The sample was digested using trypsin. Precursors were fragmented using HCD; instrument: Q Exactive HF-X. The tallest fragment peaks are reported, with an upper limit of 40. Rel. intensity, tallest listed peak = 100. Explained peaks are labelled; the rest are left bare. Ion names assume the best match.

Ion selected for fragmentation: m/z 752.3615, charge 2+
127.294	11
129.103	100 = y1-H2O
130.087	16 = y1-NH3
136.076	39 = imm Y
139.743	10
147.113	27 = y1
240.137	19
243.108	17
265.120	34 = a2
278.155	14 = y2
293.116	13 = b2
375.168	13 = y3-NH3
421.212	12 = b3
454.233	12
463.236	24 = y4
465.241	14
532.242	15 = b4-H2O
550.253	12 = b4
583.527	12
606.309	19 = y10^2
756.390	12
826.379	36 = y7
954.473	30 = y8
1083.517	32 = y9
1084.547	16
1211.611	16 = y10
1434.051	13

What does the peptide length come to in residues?
It has 12 residues.

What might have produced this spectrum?
YEKEKAEYANMK
Confidence: 99%

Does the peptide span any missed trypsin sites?
2: after K3 and K5.